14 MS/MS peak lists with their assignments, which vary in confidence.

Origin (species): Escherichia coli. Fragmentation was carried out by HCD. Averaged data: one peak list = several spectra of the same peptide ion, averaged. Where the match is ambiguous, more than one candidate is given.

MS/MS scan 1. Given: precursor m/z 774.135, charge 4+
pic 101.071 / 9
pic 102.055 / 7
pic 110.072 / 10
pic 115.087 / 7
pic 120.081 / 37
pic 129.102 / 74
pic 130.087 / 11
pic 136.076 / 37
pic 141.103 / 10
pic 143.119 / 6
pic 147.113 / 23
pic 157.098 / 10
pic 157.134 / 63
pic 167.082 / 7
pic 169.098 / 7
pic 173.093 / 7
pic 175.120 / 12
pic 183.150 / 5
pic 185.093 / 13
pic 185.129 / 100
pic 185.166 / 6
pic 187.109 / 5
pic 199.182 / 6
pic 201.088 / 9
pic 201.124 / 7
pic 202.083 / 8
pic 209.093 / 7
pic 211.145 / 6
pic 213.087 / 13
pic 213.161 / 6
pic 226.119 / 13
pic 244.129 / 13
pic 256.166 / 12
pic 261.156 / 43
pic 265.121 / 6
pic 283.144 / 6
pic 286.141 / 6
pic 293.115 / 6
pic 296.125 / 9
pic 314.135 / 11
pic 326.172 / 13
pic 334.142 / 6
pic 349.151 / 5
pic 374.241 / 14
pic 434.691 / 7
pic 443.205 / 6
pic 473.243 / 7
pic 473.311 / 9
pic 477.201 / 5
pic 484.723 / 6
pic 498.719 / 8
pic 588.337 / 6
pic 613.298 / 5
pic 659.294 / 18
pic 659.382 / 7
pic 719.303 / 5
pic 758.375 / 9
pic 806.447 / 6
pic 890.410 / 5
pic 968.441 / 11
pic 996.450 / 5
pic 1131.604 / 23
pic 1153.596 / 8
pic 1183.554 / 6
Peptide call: LAAPSEYNQVEYFSNVKPDLFADVINK with a sodium ion in place of a proton (+21.982 Da); the site is not settled
How sure: fairly high
Ion assignments: Q immonium 101.071; E immonium 102.055; F immonium 120.081; y1-18 129.102; y1-17 130.087; Y immonium 136.076; internal AP-28 141.103; y1 147.113; internal PS-28 157.098; a2 157.134; internal PS-18 167.082; internal AP 169.098; internal PS 185.093; b2 185.129; internal VI-28 185.166; internal SN 202.083; internal PD 213.087; internal VI 213.161; y2-17 244.129; b3 256.166; y2 261.156; internal EY-28 265.121; internal ADV 286.141; internal EY 293.115; internal PDL 326.172; internal FAD 334.142; internal FSN 349.151; y3 374.241; internal PDLF 473.243; y4 473.311; y5 588.337; y7 806.447; a9 968.441; b9 996.450; y10 1131.604

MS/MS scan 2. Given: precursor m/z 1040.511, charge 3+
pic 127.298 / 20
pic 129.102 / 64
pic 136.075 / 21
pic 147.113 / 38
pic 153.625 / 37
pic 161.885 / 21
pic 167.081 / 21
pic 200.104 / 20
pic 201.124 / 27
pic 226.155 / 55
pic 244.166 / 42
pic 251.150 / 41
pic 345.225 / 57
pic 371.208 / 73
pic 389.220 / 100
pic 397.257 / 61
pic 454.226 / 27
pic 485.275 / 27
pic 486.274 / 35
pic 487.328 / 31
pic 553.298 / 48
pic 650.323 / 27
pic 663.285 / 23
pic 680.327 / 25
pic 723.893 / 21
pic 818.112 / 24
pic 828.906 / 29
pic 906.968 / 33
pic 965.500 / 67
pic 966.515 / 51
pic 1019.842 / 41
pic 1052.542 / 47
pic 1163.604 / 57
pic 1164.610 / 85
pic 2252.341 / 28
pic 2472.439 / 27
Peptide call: KPYPEMDM(+15.99)VSIGPTITGPHSPDEQVHIK
How sure: low
Close rivals: KPYPEM(+15.99)DMVSIGPTITGPHSPDEQVHIK, low
The site of the modification is ambiguous.
Ion assignments (first sequence): y1-18 129.102; Y immonium 136.075; y1 147.113; b2 226.155; b3-18 371.208; b3 389.220; y3 397.257; b4 486.274; internal PHSPDE 663.285; y17^2 906.968; y8 965.500; y8 M+1 966.515; y9 1052.542

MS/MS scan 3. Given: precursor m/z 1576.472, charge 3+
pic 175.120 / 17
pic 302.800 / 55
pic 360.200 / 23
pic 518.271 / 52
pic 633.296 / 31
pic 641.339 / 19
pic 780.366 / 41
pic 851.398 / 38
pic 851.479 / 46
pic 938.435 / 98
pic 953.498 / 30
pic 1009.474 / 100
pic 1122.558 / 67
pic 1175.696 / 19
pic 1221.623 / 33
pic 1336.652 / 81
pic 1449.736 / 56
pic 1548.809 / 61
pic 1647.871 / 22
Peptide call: LDAQGRPIPLIAETGGMNAMIVDSSALTEQVVIDVLASAFDSAGQR
How sure: fairly high
Modified residues: none
Backbone bonds with an ion: 17 of 45
Ion assignments: y1 175.120; y3 360.200; y5 518.271; y6 633.296; b6 641.339; y7 780.366; y8 851.398; b8 851.479; y9 938.435; b19^2 953.498; y10 1009.474; y11 1122.558; y12 1221.623; y13 1336.652; y14 1449.736; y15 1548.809; y16 1647.871

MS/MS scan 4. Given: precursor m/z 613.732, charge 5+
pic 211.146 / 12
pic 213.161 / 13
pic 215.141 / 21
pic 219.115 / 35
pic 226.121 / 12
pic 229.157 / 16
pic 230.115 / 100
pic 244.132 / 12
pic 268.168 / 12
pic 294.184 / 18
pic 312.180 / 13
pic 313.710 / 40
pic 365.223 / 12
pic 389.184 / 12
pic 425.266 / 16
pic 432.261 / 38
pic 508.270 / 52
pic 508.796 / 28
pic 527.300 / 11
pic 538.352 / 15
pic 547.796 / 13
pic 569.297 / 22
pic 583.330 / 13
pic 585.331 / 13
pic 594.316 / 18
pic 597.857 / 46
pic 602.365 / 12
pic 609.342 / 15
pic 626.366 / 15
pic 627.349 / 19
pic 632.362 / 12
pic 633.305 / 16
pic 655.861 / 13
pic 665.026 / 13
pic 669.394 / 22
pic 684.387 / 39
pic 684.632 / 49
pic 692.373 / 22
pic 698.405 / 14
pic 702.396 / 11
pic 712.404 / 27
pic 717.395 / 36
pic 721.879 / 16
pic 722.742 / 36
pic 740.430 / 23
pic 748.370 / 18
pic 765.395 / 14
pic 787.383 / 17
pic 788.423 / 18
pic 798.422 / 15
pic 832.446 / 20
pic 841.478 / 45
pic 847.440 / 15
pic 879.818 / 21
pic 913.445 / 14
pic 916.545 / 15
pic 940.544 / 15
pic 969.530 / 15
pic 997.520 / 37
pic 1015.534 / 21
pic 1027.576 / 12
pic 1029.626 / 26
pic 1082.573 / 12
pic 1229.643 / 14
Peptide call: KWRPQTFADVVGQEHVLTALAN(+0.98)GLSLGR
How sure: fairly high
Modified residues: deamidation on N22
Backbone bonds with an ion: 7 of 27
Ion assignments: y4 432.261; b8^2 508.270; y6-17 585.331; y6 602.365; b11-18^2 655.861; b12-18^2 684.387; y7 717.395; b13-18^2 748.370; y8 788.423; b8-18 997.520; b8 1015.534; b19^2 1082.573; b10 1229.643

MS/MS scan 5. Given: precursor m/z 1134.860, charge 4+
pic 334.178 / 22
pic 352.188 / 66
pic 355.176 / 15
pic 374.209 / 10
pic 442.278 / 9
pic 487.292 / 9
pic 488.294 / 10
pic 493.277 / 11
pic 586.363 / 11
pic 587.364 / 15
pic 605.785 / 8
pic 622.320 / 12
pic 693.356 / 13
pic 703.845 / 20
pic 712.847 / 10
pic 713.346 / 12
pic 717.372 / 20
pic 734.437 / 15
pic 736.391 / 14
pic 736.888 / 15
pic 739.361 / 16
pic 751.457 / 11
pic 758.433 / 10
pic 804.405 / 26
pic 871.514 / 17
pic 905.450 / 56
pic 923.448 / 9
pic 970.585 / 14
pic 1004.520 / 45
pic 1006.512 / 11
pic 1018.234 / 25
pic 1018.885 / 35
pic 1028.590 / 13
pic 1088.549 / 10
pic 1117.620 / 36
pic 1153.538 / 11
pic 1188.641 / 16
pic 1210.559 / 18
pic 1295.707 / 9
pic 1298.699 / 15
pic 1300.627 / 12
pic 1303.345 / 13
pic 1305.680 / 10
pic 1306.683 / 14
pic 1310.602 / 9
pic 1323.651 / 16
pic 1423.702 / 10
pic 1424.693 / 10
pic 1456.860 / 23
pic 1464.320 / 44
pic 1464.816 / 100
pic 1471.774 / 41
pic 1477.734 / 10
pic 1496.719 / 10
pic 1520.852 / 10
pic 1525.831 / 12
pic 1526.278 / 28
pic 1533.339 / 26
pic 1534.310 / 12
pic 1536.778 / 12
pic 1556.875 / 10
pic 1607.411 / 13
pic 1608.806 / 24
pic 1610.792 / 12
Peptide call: LEHIEATETEGITALPGAIALLSHLN(+0.98)KAGIPWAIVTSGSMPVAR
How sure: fairly high
Modified residues: deamidation on N26
Backbone bonds with an ion: 17 of 43
Ion assignments: internal PWA 355.176; y4 442.278; b4 493.277; b11^2 605.785; b5 622.320; b6 693.356; b13-18^2 703.845; b13^2 712.847; b13^2 M+1 713.346; y7 717.372; y14^2 736.391; y14^2 M+1 736.888; b14-18^2 739.361; y8 804.405; y9 905.450; b8 923.448; y10 1004.520; b10 1153.538; y12 1188.641; b11 1210.559; y25^2 1295.707; b12 1323.651; b13 1424.693; y29^2 1464.816; y14 1471.774; b30^2 1533.339; y31^2 1556.875; b15 1608.806

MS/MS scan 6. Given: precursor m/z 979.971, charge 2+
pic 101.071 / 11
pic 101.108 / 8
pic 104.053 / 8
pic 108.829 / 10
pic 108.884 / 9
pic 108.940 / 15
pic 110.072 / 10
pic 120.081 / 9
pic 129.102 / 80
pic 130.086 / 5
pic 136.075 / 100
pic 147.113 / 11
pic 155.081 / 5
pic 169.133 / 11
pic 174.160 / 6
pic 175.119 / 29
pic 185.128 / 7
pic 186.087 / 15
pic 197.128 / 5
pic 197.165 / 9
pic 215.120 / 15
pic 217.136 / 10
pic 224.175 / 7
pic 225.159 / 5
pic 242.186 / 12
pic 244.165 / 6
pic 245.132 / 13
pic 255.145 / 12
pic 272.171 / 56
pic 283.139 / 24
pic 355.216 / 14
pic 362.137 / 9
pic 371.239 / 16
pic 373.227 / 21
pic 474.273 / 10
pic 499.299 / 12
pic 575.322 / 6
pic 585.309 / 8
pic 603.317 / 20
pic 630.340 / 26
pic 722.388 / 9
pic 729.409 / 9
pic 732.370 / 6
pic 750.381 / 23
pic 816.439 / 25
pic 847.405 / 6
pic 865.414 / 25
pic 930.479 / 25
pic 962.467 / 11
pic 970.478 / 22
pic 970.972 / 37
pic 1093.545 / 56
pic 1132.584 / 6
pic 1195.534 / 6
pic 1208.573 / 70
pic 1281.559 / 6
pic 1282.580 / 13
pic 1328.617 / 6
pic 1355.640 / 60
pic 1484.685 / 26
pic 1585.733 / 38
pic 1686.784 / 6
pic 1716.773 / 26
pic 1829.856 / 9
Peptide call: KLMTEFN(+0.98)YN(+0.98)SVMQVPR
How sure: high
Modified residues: deamidation on N7 and deamidation on N9
Backbone bonds with an ion: 13 of 15
Ion assignments: Q immonium 101.071; a1 101.108; M immonium 104.053; F immonium 120.081; Y immonium 136.075; internal VP-28 169.133; y1 175.119; internal VP 197.128; internal LM-28 217.136; b2-18 224.175; b2-17 225.159; b2 242.186; internal LM 245.132; y2-17 255.145; y2 272.171; b3-18 355.216; internal MTE 362.137; y3 371.239; b3 373.227; b4 474.273; y4 499.299; a5 575.322; b5-18 585.309; b5 603.317; y5 630.340; a6 722.388; y6 729.409; b6-18 732.370; b6 750.381; y7 816.439; b7-18 847.405; b7 865.414; prec-18^2 970.972

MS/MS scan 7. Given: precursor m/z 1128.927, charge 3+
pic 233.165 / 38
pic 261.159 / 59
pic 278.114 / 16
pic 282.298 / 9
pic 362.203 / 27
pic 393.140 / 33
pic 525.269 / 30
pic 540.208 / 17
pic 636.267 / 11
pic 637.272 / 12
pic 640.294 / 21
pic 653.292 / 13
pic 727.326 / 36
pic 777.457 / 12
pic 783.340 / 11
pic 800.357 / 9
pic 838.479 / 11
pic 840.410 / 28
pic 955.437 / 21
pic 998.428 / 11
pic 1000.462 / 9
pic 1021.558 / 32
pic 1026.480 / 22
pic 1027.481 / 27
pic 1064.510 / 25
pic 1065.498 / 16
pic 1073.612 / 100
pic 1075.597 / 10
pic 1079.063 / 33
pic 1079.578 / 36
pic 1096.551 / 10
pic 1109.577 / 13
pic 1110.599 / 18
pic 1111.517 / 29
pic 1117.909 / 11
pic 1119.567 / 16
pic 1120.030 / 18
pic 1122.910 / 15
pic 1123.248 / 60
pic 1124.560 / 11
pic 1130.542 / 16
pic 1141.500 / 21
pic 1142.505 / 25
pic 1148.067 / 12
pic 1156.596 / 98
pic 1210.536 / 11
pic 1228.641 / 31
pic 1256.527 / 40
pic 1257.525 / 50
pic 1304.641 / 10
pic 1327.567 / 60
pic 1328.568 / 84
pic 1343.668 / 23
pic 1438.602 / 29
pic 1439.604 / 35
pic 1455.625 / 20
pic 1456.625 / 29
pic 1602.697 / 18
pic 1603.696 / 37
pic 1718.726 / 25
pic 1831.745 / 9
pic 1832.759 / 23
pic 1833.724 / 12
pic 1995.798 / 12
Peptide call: LHVLLRPEDLRVEEINDDNHAEGLIGYVR
How sure: low
Ion assignments: y7 777.457; b17^2 1021.558; b9 1073.612; b18^2 1079.063; b18^2 M+1 1079.578; prec-18^3 1122.910; prec-17^3 1123.248; y20-17^2 1148.067; y20^2 1156.596; y11 1228.641; b22^2 1304.641; y12 1343.668

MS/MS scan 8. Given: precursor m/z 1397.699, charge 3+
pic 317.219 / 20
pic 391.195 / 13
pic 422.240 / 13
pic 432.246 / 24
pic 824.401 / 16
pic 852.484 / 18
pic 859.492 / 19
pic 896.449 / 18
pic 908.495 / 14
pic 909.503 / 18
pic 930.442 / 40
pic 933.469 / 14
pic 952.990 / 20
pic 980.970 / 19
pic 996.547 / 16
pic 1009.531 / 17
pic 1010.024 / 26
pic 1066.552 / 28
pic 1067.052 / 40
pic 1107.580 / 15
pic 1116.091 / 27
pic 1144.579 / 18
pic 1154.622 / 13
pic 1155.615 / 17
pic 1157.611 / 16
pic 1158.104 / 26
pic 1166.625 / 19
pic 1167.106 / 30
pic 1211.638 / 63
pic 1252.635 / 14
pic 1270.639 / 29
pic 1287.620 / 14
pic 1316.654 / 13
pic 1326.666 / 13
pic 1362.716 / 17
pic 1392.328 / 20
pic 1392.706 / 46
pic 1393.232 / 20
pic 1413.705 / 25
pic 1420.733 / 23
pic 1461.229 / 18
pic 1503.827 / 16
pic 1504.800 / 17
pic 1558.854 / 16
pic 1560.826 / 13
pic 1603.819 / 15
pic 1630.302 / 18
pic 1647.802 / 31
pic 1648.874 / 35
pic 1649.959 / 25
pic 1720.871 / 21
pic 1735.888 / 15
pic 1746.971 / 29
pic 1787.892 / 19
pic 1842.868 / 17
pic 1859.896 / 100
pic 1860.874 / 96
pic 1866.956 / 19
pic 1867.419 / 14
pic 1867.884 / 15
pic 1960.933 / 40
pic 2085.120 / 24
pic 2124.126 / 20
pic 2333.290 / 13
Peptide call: LFAQGTSLDLSHPHVMGILNVTPDSFSDGGTHNSLIDAVK
How sure: high
Modified residues: none
Backbone bonds with an ion: 18 of 39
Ion assignments: y3 317.219; y4 432.246; y16^2 824.401; y8 859.492; b17^2 896.449; y18^2 930.442; b9 933.469; b18^2 952.990; y19^2 980.970; y9 996.547; b19^2 1009.531; b19^2 M+1 1010.024; b20^2 1066.552; b20^2 M+1 1067.052; b21-17^2 1107.580; b21^2 1116.091; y11 1154.622; y11 M+1 1155.615; b22-18^2 1157.611; b22-17^2 1158.104; b22^2 1166.625; y12 1211.638; b12-18 1252.635; b12 1270.639; y13 1326.666; y14 1413.705; y28^2 1461.229; b15 1603.819; y16 1647.802; y18-17 1842.868; y18 1859.896; y18 M+1 1860.874; y19 1960.933

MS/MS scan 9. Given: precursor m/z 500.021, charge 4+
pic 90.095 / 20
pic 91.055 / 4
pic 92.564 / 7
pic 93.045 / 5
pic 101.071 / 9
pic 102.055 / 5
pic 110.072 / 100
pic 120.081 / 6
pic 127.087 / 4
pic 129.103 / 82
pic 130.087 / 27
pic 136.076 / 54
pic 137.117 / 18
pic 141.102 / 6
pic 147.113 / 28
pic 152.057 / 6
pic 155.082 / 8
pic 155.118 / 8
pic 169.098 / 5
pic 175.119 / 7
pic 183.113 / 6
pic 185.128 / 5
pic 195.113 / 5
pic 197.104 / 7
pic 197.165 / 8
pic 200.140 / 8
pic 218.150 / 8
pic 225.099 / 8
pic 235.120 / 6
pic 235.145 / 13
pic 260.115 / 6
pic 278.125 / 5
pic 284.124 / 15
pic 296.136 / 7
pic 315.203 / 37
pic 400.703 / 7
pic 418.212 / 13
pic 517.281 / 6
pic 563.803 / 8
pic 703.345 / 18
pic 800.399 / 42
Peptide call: KIKAAQYVASHPGEVCPAK
How sure: fairly high
Modified residues: none
Backbone bonds with an ion: 7 of 18
Ion assignments: Q immonium 101.071; E immonium 102.055; H immonium 110.072; internal PG-28 127.087; y1-18 129.103; y1-17 130.087; Y immonium 136.076; internal PA-28 141.102; y1 147.113; internal PG 155.082; internal PA 169.098; internal SH-28 197.104; y2-18 200.140; y2 218.150; internal SH 225.099; internal HP 235.120; internal ASH-18 278.125; internal PGE 284.124; internal ASH 296.136; y3 315.203; y8^2 400.703; y4 418.212; y5 517.281; y7 703.345; y8 800.399

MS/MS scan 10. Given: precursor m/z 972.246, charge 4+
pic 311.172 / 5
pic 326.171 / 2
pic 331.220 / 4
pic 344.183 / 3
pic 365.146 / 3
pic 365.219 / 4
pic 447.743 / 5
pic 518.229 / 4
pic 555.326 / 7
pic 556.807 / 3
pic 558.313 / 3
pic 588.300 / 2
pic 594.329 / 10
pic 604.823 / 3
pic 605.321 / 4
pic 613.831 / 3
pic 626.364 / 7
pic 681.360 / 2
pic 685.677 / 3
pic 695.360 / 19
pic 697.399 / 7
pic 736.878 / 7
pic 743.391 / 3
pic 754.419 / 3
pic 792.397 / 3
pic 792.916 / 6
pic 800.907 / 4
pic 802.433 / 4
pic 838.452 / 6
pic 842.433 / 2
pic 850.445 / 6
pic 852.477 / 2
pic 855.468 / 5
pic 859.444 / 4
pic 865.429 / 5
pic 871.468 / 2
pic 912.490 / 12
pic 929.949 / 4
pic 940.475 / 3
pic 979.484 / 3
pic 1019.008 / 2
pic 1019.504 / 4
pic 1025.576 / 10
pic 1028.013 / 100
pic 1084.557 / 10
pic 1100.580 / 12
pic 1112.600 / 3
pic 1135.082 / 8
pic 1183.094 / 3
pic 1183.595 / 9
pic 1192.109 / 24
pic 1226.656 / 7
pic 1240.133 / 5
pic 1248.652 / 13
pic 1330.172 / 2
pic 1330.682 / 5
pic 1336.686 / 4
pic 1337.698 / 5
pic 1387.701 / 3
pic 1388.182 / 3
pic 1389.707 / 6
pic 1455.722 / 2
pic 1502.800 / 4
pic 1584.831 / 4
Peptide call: KGGVNVAAGTGISNYIN(+0.98)TIPVEEQPEYPGNLELERR
How sure: fairly high
Modified residues: deamidation on N17
Backbone bonds with an ion: 20 of 35
Ion assignments: internal PVE 326.171; y2 331.220; internal SNY 365.146; b11-18^2 447.743; internal QPEY 518.229; b6 555.326; b13^2 556.807; b14-18^2 604.823; b14-17^2 605.321; b14^2 613.831; b7 626.364; y17^3 685.677; b15^2 695.360; b8 697.399; y12^2 736.878; b16-17^2 743.391; b9 754.419; y13-17^2 792.397; y13^2 800.907; b10-17 838.452; b10 855.468; y14^2 865.429; b11 912.490; y15^2 929.949; y16^2 979.484; y17-18^2 1019.008; y17-17^2 1019.504; b12 1025.576; y17^2 1028.013; y18^2 1084.557; b13 1112.600; y19^2 1135.082; y20-18^2 1183.595; b14 1226.656; y21-18^2 1240.133; y23^2 1387.701; y23^2 M+1 1388.182; b15 1389.707; y12-17 1455.722; b16 1502.800

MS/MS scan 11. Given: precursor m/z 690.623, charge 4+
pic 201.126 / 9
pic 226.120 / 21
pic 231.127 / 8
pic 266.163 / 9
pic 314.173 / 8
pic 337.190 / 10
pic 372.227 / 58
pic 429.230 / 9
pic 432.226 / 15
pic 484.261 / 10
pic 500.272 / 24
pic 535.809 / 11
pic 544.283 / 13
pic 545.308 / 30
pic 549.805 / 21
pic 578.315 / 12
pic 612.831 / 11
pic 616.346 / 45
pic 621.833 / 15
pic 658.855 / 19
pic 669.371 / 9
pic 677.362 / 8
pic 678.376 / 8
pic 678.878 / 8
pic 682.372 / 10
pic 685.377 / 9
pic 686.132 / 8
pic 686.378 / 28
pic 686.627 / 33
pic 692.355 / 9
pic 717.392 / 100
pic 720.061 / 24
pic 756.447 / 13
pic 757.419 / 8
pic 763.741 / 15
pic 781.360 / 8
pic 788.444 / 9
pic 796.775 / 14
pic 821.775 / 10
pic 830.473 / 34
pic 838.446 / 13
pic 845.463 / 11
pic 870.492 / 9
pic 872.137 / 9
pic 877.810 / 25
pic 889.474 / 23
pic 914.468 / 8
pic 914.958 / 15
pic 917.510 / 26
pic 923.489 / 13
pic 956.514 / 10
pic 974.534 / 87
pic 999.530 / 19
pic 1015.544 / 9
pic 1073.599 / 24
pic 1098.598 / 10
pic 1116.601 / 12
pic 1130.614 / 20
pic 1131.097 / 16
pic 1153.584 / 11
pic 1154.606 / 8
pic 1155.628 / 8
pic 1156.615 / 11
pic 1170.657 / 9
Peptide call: KPATAGMEN(+0.98)RKPVVLQAHLDMVPQK
How sure: fairly high
Modified residues: deamidation on N9
Backbone bonds with an ion: 7 of 24
Ion assignments: y3 372.227; y8^2 484.261; b13-18^2 682.372; prec-18^4 686.132; prec-17^4 686.378; prec-17^4 M+1 686.627; b20^3 720.061; b21^3 763.741; b15-18^2 788.444; b22^3 796.775; y22^3 821.775; y23^3 845.463; y24^3 877.810; b18-18^2 956.514

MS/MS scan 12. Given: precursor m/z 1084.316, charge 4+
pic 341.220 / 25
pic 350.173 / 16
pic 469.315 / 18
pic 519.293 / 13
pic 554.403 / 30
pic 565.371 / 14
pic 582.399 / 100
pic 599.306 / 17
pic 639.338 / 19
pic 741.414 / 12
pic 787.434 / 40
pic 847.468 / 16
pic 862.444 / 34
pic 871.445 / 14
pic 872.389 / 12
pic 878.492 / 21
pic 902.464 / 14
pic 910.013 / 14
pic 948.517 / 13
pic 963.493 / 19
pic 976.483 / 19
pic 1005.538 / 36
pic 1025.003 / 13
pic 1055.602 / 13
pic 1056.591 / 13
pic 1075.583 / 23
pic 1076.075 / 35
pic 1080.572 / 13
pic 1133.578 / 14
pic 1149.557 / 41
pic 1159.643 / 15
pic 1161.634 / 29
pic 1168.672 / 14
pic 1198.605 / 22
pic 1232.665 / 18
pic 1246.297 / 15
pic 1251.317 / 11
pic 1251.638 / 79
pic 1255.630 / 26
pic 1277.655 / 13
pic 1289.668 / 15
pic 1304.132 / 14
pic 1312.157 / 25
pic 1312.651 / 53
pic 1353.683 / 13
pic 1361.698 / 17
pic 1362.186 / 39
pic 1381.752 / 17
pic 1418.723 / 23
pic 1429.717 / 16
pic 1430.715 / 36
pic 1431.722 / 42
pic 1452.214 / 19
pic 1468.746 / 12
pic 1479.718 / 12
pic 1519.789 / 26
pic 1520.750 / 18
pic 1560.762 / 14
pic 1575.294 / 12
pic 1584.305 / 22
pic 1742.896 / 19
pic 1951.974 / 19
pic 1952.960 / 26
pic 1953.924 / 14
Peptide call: KLNLIPSMASIQTTLVNN(+0.98)EVSKPLFDMAKGETPFEINSR
How sure: medium
Close rivals: KLNLIPSMASIQTTLVN(+0.98)NEVSKPLFDMAKGETPFEINSR, very low
The site of the modification is ambiguous.
Ion assignments (first sequence): internal LNL 341.220; b4 469.315; b10-18^2 519.293; a5 554.403; b5-17 565.371; b5 582.399; y11^2 639.338; b14-17^2 741.414; b16-17^2 847.468; y7 862.444; y15^2 871.445; y8 963.493; y17^2 976.483; b10 1055.602; b10 M+1 1056.591; b20-18^2 1075.583; b20-17^2 1076.075; y20^2 1133.578; y10 1149.557; b11 1168.672; y34^3 1251.638; y22^2 1255.630; y11 1277.655; y23-17^2 1304.132; y23^2 1312.651; y24-17^2 1353.683; y24^2 1362.186; y25^2 1418.723; y13 1479.718; y27^2 1519.789; y28-17^2 1575.294; y17 1951.974; y17 M+1 1952.960

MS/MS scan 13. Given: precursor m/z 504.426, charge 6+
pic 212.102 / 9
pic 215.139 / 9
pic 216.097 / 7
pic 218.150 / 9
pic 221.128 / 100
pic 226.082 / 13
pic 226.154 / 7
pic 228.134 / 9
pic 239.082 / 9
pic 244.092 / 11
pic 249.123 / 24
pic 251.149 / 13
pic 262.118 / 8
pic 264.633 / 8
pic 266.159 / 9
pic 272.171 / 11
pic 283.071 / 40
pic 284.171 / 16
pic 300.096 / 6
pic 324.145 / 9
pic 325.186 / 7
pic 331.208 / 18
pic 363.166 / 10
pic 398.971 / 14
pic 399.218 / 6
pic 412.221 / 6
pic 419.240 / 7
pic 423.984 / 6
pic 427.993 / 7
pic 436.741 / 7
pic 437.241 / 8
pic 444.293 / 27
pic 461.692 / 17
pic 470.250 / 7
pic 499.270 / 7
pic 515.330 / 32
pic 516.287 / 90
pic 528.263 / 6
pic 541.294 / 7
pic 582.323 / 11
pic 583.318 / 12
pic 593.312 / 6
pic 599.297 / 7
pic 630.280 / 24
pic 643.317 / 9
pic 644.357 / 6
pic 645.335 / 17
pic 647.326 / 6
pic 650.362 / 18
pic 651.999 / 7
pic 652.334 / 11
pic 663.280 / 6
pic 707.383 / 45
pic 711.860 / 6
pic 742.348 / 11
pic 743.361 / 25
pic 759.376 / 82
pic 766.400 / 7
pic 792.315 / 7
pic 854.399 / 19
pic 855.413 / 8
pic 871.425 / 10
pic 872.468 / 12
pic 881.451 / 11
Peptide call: KRMEAAGKPTN(+0.98)KPN(+0.98)LVC(+57.02)GPVQIC(+57.02)WHK
How sure: fairly high
Modified residues: deamidation on N11, deamidation on N14, carbamidomethylation on C17 and carbamidomethylation on C23
Backbone bonds with an ion: 8 of 25
Ion assignments: b4-17^2 264.633; y2-18 266.159; y2 284.171; b3-17 399.218; b8^2 436.741; y3 470.250; b4-17 528.263; b11^2 593.312; b5-17 599.297; y4 630.280; b18^3 652.334; y5 743.361; y6-17 854.399; y6-17 M+1 855.413; y6 871.425; b8 872.468

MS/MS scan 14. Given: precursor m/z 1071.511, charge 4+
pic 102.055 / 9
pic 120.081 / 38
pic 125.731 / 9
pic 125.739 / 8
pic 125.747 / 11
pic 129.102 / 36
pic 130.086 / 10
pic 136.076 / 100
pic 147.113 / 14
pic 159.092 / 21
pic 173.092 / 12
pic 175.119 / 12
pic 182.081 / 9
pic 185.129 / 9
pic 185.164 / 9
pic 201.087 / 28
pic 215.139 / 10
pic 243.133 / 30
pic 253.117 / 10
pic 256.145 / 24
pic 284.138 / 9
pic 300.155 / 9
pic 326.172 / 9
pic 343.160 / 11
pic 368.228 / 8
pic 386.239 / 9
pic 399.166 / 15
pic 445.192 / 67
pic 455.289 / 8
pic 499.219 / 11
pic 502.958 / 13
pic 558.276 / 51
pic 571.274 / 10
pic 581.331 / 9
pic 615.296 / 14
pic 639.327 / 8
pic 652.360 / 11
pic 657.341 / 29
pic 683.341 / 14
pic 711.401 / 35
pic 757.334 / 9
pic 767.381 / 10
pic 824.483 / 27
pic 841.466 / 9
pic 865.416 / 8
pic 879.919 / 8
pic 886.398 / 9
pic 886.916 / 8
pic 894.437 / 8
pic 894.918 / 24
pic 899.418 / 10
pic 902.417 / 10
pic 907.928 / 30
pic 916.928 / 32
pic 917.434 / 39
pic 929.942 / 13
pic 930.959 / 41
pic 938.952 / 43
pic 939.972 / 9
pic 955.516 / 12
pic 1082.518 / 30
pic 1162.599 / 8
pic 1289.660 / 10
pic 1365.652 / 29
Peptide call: KGVTPDIIMPTGN(+0.98)EETETGEKFEDNALPWDSIDAATYVK
How sure: low
Close rivals: KGVTPDIIMPTGNEETETGEKFEDN(+0.98)ALPWDSIDAATYVK, low
The site of the modification is ambiguous.
Ion assignments (first sequence): E immonium 102.055; F immonium 120.081; y1-18 129.102; y1-17 130.086; Y immonium 136.076; y1 147.113; W immonium 159.092; internal IDA 300.155; internal PDI 326.172; b4-18 368.228; b4 386.239; internal PWD 399.166; y5 581.331; y6 652.360; y12^2 683.341; b7 711.401; y7 767.381; b8 824.483; b9 955.516; y10 1082.518; y12 1365.652